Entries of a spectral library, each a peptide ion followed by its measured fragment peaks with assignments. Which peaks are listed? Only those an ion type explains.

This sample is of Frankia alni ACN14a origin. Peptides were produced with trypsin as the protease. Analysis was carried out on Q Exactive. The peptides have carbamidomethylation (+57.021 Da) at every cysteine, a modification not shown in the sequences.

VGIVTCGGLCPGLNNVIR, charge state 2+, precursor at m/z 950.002
133.043 3 immonium C(cam)
143.119 3 GI-28 internal
157.097 3 b2
171.113 3 GI internal
173.128 2 VT-28 internal
175.119 14 y1
201.124 9 VT internal
242.186 3 a3
262.086 4 TC internal
270.181 43 b3
275.081 4 CGG internal
288.202 8 y2
341.255 10 a4
369.251 6 b4
371.230 5 GIVT internal
376.129 2 TCGG internal
387.272 3 y3
388.165 5 CGGL internal
452.289 4 b5-18
470.301 3 b5
501.316 5 y4
615.360 9 y5
630.335 2 b6
728.447 4 y6
744.368 4 b8
785.464 5 y7
865.494 5 y8-17
882.517 100 y8
1042.547 51 y9
1155.634 12 y10
1212.653 20 y11
1269.676 47 y12
1429.706 38 y13
1513.726 3 y14-17
1530.756 50 y14
1629.828 7 y15
Estimated confidence: very high, 99%

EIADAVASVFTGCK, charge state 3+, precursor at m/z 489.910
120.081 71 immonium F
129.103 14 y1-18
130.087 7 y1-17
133.043 11 immonium C(cam)
141.066 9 AS-18 internal
143.118 15 AV-28 internal
147.113 15 y1
159.076 11 AS internal
159.113 24 SV-28 internal
171.113 15 AV internal
187.072 23 AD internal
187.108 8 SV internal
215.139 33 a2
221.128 7 FT-28 internal
225.123 13 b2-18
242.150 5 AVA internal
243.133 9 b2
249.123 10 FT internal
258.109 29 ADA internal
286.141 7 DAV internal
289.131 6 y2-18
296.159 9 b3-18
300.155 8 IAD internal
306.644 5 y5(2+)
307.143 27 y2
329.182 7 AVAS internal
357.175 11 ADAV internal
364.165 51 y3
371.193 5 IADA internal
411.186 31 b4-18
429.200 7 b4
465.213 67 y4
472.240 5 a5
482.224 30 b5-18
500.235 21 b5
581.294 11 b6-18
594.269 15 y5-18
599.303 11 b6
612.281 100 y5
711.351 18 y6
780.373 5 y7-18
798.381 27 y7
851.405 12 y8-18
869.418 21 y8
Estimated confidence: very high, 99%

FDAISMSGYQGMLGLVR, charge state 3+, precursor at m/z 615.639
136.076 90 immonium Y
157.134 11 AI-28 internal
171.113 6 LG internal
175.119 35 y1
185.129 6 AI internal
191.085 7 SM-28 internal
201.123 7 IS internal
219.080 6 SM internal
235.108 15 a2
254.150 5 AIS-18 internal
257.161 7 y2-17
263.103 41 b2
272.160 5 AIS internal
274.188 9 y2
292.129 7 YQ internal
300.155 6 DAI internal
334.140 38 b3
387.273 11 y3
444.293 71 y4
557.378 52 y5
688.419 17 y6
745.440 100 y7
856.470 19 y8-17
873.498 33 y8
1036.558 5 y9
1093.582 7 y10
1180.621 10 y11
Estimated confidence: very high, 99%